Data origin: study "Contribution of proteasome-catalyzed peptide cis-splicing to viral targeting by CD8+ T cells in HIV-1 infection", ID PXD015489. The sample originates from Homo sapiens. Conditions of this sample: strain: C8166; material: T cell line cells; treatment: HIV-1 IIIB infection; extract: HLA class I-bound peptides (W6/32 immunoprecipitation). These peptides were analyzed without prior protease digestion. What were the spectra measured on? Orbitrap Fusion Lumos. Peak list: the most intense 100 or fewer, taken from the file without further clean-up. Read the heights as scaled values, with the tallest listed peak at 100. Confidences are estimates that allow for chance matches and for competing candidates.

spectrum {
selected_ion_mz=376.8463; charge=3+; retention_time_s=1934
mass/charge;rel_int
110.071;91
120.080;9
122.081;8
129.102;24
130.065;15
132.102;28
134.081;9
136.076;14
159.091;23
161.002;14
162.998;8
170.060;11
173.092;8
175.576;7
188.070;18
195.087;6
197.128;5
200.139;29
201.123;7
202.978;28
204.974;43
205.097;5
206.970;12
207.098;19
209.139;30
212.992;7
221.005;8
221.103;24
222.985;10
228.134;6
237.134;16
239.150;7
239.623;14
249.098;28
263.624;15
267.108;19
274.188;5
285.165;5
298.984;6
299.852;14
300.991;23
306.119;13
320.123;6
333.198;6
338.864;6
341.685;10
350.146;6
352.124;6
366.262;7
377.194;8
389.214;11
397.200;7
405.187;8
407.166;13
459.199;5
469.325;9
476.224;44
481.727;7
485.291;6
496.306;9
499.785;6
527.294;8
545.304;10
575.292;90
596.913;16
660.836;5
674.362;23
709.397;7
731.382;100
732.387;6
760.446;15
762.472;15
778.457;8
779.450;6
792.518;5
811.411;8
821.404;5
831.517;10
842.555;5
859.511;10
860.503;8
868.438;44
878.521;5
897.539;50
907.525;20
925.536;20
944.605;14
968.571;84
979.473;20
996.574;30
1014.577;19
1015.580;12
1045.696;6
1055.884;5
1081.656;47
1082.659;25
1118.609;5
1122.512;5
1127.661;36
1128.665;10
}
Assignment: MEHGVVRDW
Estimated confidence: very high, 99%
Modified residues: none; Molecular formula: C49H73N15O14S; Mass error: -1.0 ppm; Matched intensity: 27%; Backbone bonds with an ion: 7 of 8; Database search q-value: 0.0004; Protein: Beta-centractin (ACTR1B, P42025); Protein positions: 75-83; Neutral mass: 1127.517 Da
What each peak is: imm H 110.071 | imm W 159.091 | y1 205.097 | y2 320.123 | y3-NH3 459.199 | y3 476.224 | y4 575.292 | y5 674.362 | y6 731.382 | y6 13C 732.387 | y7 868.438 | y8-H2O 979.473